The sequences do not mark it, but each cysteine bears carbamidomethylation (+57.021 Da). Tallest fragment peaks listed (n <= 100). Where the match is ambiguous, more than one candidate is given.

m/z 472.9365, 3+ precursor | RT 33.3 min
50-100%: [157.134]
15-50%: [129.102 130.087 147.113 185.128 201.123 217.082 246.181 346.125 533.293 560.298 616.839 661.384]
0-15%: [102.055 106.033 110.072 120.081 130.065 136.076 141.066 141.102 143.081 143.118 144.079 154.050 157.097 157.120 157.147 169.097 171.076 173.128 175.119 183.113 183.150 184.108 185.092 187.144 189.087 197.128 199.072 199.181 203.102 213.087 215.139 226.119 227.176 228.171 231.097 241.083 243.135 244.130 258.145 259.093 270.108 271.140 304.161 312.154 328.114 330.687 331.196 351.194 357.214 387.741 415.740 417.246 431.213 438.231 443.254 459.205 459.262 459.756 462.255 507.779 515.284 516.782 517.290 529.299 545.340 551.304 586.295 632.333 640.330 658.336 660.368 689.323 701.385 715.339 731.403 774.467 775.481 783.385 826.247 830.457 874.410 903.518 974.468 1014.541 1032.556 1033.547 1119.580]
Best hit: ALISEEIKASEVK
Est. probability: 0.99
Molecular formula: C62H109N15O22 | Stretches of unproven order: A1-L2, S10-E11
Peak annotations: y1 (147.113) | y2 (246.181) | y4 (462.255) | y5 (533.293) | y6 (661.384) | y6++ (331.196) | y7 (774.467) | y7++ (387.741) | y8 (903.518) | y9 (1032.556) | y9++ (516.782) | y10 (1119.580) | y10++ (560.298) | y11++ (616.839) | b2 (185.128) | y1-H2O (129.102) | y1-NH3 (130.087) | y2-H2O (228.171) | y3-H2O (357.214) | y5-H2O (515.284) | y5-H2O++ (258.145) | y8-H2O++ (443.254) | y9-H2O (1014.541) | y9-H2O++ (507.779) | a2 (157.134) | internal IS-CO (173.128) | internal IS-H2O (183.113) | internal SE-CO (189.087) | internal SE-H2O (199.072) | internal LI-CO (199.181) | internal IS (201.123) | internal EI-CO (215.139) | internal SE (217.082) | internal LI (227.176) | internal EE-CO (231.097) | internal EE-H2O (241.083) | internal EI (243.135) | internal EE (259.093) | internal SEE-H2O (328.114) | internal SEE (346.125) | internal ISEE (459.205) | imm. E (102.055)

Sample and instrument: Source species: Sus scrofa domesticus. Conditions of this sample: material: decellularized heart extracellular matrix hydrogel. Cleavage enzyme: trypsin. Tandem mass spectra were obtained on Q Exactive HF by means of HCD fragmentation.